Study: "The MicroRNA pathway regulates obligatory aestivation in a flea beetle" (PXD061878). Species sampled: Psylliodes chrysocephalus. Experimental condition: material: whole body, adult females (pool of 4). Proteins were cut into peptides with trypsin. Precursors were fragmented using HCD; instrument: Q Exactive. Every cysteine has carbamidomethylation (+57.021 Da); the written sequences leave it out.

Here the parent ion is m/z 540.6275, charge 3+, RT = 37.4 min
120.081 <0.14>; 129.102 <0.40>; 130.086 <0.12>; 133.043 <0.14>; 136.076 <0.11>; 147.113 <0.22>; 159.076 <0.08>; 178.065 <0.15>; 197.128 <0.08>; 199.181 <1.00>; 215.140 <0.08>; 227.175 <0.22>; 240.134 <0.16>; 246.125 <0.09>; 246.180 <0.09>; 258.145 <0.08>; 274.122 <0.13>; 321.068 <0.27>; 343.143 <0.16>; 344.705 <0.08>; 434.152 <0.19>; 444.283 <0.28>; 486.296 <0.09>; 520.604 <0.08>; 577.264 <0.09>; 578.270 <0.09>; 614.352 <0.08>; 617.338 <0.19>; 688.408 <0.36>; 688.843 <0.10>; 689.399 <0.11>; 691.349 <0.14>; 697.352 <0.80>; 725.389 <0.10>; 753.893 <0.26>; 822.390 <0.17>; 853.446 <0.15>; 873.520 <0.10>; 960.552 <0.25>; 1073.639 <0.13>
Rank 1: LLCCLSGKPFPTVK
Chance of being right: 0.99
Mods: only the fixed ones | Precursor error: +2.0 ppm | Backbone bonds with an ion: 10 of 13 | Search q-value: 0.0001 | From protein: non-specific serine/threonine protein kinase (PSYICH_LOCUS4557, A0A9P0CR31) | Location: 8411-8424 | Organism: Psylliodes chrysocephalus | Observed mass: 1618.861 Da | Order not fixed by the main ion series: G7-K8, P9-F10, P11-T12
Peak annotations:
| m/z | ion |
|---|---|
| 199.18 | a2 |
| 697.35 | y12 2+ |
| 129.10 | y1-H2O |
| 688.41 | y6 |
| 444.28 | y4 |
| 321.07 | internal-CC |
| 753.89 | y13 2+ |
| 960.55 | y9 |
| 227.18 | b2 |
| 147.11 | y1 |
| 434.15 | internal-LCC |
| 617.34 | y11 2+ |
| 240.13 | internal-LSG-H2O |
| 133.04 | imm. C(cam) |
| 120.08 | imm. F |
| 1073.64 | y10 |
| 274.12 | internal-LC |
| 130.09 | y1-NH3 |
| 688.84 | y12-NH3 2+ |
| 873.52 | y8 |
| 246.18 | y2 |
| 246.13 | internal-LC-CO |
| 258.15 | internal-LSG |
| 344.71 | y6 2+ |